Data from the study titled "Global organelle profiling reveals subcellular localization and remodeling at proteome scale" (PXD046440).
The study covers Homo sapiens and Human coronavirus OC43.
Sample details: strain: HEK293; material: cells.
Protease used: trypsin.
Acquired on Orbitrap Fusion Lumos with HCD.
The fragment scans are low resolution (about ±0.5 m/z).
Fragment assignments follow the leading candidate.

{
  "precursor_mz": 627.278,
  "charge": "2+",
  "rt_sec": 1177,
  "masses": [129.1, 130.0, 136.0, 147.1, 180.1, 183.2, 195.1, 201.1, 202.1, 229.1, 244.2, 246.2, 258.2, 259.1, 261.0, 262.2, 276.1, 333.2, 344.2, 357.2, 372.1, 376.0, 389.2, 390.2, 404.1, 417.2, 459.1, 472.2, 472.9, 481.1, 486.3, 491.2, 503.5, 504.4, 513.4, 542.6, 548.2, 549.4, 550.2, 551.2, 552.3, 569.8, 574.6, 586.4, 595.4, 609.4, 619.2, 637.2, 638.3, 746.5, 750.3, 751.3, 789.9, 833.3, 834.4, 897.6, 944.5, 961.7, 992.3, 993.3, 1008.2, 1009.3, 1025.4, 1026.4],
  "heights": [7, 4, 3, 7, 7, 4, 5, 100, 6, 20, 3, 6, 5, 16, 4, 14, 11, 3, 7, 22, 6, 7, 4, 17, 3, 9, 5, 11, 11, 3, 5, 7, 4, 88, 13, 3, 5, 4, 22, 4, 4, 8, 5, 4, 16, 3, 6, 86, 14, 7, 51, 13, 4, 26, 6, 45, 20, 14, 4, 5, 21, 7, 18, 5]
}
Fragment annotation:
ion	m/z
y1 +K	147.1
y2 +D	262.2
y3 +A	333.2
y4 +G	390.2
y5 +C[Carbamidomethyl]	550.2
y6 +S	637.2
y7 +I	750.3
y8 +M[Oxidation]	897.6
y9 +Q	1025.4
y9++	513.4
y10++ +I	569.8
b2 +DI	229.1
b3 +Q	357.2
b9	992.3
y1-H2O	129.1
y4-H2O	372.1
b4-H2O	486.3
a2	201.1
b4 or y9-H2O++	504.4
y5 iso1	551.2
y6 iso1	638.3
y7 iso1	751.3
y9 iso1	1026.4
Rank 1: DIQM[Oxidation]ISC[Carbamidomethyl]GADK
How sure: 0.99
Modified residues: oxidation on M4 and carbamidomethylation on C7 | Monoisotopic mass: 1252.5428 Da | Intensity explained: 65% | Bonds covered: 10 of 10 | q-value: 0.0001 | Precursor neutral mass: 1252.541 Da | Order not shown by the fragments: none